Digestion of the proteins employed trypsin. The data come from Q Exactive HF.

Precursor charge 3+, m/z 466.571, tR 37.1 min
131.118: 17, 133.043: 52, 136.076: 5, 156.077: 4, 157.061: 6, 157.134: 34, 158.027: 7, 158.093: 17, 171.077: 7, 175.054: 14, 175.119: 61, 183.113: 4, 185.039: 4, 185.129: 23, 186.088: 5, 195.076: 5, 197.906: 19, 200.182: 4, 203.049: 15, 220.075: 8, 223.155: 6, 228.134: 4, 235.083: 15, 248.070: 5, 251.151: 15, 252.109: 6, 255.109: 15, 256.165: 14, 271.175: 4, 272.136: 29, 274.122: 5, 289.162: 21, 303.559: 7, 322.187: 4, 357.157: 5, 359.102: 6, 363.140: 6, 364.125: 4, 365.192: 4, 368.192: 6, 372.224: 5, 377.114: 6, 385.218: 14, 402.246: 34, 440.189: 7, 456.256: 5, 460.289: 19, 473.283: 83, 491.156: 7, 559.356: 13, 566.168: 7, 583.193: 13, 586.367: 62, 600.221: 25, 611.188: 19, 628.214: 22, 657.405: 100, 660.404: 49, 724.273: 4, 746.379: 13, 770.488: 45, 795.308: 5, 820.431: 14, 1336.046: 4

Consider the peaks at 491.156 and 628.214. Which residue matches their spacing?
The gap amounts to 137.058; the matching residue is histidine (H) at residue mass 137.059.

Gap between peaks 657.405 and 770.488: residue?
The gap amounts to 113.083; the matching residue is leucine or isoleucine (L/I) at residue mass 113.084.

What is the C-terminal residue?
Arginine, written R.

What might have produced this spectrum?
1) C(cam)SENHLALALNR - confident

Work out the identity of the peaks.
133.04 a_1+, 157.13 internal LA-CO, 158.09 y_1-NH3+, 175.12 y_1+, 185.13 internal LA, 220.08 a_2+, 223.16 internal HL-CO, 228.13 internal LN, 248.07 b_2+, 251.15 internal HL, 252.11 internal NH, 256.17 internal ALA, 272.14 y_2-NH3+, 289.16 y_2+, 322.19 internal HLA, 359.10 b_3-H2O+, 365.19 internal NHL, 377.11 b_3+, 385.22 y_3-NH3+, 402.25 y_3+, 456.26 y_4-NH3+, 473.28 y_4+, 491.16 b_4+, 586.37 y_5+, 600.22 a_5+, 611.19 b_5-NH3+, 628.21 b_5+, 657.41 y_6+, 724.27 b_6-NH3+, 770.49 y_7+, 795.31 b_7-NH3+

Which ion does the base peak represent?
The peak at m/z 657.405 belongs to y_6+, i.e. the last 6 residues (ALALNR), charge 1+.

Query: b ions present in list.
b2, b3, b4 and b5.

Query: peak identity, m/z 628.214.
The ion b_5+ gives the peak at m/z 628.214; it corresponds to the first 5 residues (CSENH), charge 1+.